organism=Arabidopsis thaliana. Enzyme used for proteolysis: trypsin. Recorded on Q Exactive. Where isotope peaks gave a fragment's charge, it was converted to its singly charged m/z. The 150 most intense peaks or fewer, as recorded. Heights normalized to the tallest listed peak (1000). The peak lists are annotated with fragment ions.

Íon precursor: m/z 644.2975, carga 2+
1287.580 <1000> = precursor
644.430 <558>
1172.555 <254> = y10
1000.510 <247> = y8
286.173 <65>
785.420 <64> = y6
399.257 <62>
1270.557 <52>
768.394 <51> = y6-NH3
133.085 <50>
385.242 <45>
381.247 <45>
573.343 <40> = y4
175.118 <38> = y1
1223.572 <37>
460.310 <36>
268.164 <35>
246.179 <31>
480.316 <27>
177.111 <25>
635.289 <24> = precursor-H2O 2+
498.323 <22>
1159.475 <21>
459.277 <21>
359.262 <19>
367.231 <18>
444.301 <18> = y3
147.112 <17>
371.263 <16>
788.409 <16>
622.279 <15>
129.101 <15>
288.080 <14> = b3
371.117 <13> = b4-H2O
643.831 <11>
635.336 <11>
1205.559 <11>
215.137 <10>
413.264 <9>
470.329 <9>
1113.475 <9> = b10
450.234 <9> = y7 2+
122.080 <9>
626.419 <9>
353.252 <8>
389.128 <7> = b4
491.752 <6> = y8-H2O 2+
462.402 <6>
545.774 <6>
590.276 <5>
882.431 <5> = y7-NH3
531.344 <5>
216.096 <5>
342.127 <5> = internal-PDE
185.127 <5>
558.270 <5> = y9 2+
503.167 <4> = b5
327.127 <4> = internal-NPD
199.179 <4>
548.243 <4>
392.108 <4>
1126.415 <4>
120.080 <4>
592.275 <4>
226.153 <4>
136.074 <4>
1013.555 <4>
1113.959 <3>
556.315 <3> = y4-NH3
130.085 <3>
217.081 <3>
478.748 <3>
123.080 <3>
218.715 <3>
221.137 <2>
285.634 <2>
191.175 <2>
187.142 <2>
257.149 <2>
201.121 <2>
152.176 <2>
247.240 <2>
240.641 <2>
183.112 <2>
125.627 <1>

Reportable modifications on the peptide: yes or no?
No reportable modification.

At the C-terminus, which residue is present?
Arginine [R].

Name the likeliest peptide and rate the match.
DGDTNPDEIRR
Confidence: near certain, 99%

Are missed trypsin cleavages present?
1, located after R10.

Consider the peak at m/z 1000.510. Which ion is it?
m/z 1000.510 is assigned as y8, that is, the last 8 residues (TNPDEIRR), charge 1+.

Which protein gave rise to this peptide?
Protein PLASTID TRANSCRIPTIONALLY ACTIVE 10 (PTAC10, F4JF21), residues 363 to 373 (shared; other genes: 1).

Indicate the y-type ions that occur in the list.
y1, y3, y4, y6, y7, y8, y9 and y10.